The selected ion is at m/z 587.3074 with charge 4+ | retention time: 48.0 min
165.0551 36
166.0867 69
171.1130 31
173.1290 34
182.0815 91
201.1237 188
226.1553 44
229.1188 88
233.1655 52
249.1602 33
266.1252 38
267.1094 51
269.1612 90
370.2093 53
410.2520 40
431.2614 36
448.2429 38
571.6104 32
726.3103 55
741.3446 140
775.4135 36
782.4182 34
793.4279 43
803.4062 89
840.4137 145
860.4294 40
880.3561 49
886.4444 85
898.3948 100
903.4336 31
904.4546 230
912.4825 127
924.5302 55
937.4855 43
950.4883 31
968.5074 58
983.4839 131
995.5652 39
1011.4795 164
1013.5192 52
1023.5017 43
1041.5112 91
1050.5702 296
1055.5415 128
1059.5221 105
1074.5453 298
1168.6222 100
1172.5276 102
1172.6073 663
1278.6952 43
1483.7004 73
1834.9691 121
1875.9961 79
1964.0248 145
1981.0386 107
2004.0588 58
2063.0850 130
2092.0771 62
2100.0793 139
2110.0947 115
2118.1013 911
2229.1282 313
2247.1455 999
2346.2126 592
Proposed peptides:
- VENQFREFKLSKVWRDQH - 0.99
Mods: none | Formula: C106H160N32O29 | Calculated monoisotopic mass: 2345.2029 Da | Bond coverage: 11 of 17 | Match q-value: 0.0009 | Protein: Transferrin receptor protein 1 (TFRC, P02786) | Position in protein: 169-186 | Species: Homo sapiens | Residues whose order the peaks leave open: F5-E7, F8-K9, W14-D16, Q17-H18
Annotated peaks: 201.12 (a2), 229.12 (b2), 266.13 (y2-18), 267.11 (y2-17), 741.34 (y5), 840.41 (y6), 903.43 (b7), 950.49 (y7-18), 968.51 (y7), 1055.54 (y8), 1168.62 (y9), 1876.00 (y14), 2004.06 (y15), 2063.09 (b16), 2100.08 (y16-18), 2118.10 (y16), 2229.13 (y17-18), 2247.15 (y17), 2346.21 (precursor)

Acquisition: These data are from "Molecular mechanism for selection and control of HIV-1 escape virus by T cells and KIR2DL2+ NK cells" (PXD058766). The study's record names Homo sapiens and Human immunodeficiency virus 1. Experimental condition: strain: CD4.221-C*12:02; material: B lymphoblastoid cells; treatment: HIV-1 NL4-3 PolV472A infection; genotype: virus Pol V472A mutant; time: 3 days post infection; extract: HLA class I peptides (W6/32 immunoprecipitation); fraction: even fraction pool. No protease digestion was performed before the peptides were measured. Measured on Q Exactive HF.